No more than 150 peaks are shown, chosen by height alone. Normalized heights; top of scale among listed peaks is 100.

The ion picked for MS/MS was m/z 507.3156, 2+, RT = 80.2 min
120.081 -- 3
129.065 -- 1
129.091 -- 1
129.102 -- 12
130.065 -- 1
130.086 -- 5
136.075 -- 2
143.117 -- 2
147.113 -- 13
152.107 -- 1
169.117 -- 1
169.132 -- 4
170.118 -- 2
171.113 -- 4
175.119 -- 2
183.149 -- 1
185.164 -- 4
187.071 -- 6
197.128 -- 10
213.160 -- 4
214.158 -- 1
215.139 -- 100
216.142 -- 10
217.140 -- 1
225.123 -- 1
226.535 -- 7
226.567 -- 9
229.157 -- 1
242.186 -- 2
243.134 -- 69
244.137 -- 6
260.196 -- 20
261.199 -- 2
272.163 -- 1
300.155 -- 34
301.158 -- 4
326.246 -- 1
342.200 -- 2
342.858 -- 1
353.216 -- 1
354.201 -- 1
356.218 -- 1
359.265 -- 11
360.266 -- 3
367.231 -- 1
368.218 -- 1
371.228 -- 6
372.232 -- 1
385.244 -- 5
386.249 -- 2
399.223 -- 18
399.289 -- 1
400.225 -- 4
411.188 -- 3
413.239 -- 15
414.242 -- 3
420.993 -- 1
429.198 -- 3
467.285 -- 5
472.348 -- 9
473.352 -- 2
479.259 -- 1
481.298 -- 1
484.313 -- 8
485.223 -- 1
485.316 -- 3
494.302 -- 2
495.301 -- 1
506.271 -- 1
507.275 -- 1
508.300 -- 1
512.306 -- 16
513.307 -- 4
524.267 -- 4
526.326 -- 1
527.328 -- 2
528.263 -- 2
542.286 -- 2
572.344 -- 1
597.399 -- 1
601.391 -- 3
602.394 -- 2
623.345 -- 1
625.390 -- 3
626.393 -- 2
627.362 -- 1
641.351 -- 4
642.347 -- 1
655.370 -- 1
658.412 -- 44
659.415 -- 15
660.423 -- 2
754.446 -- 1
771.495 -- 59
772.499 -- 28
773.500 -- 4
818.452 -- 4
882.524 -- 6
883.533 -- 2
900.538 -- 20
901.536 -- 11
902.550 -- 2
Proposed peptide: LEIGELVLK [99%]
Mass error: -0.2 ppm
Cleavages seen: 8 of 8
Organism: Fervidobacterium changbaicum
Residues the ladder does not order: none
Annotated peaks: 147.11: y1, 260.20: y2, 359.27: y3, 472.35: y4, 601.39: y5, 658.41: y6, 771.50: y7, 900.54: y8, 243.13: b2, 356.22: b3, 413.24: b4, 542.29: b5, 655.37: b6, 129.10: y1-H2O, 130.09: y1-NH3, 242.19: y2-H2O, 882.52: y8-H2O, 225.12: b2-H2O, 524.27: b5-H2O, 215.14: a2, 385.24: a4, 143.12: int(IG-CO), 171.11: int(IG), 185.16: int(LV-CO), 187.07: int(GE), 213.16: int(LV), 300.16: int(EIG), 326.25: int(LVL), 342.20: int(ELV), 399.22: int(GELV), 429.20: int(EIGE), 216.14: a2 13C, 244.14: b2 13C, 261.20: y2 13C, 301.16: int(EIG) 13C, 360.27: y3 13C, 386.25: a4 13C, 400.23: int(GELV) 13C, 414.24: b4 13C, 473.35: y4 13C, 602.39: y5 13C, 659.42: y6 13C, 660.42: y6 13C2, 772.50: y7 13C, 773.50: y7 13C2, 883.53: y8-H2O 13C, 901.54: y8 13C

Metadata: organism=Fervidobacterium changbaicum. Digest: trypsin. These spectra were measured on Orbitrap Exploris 480.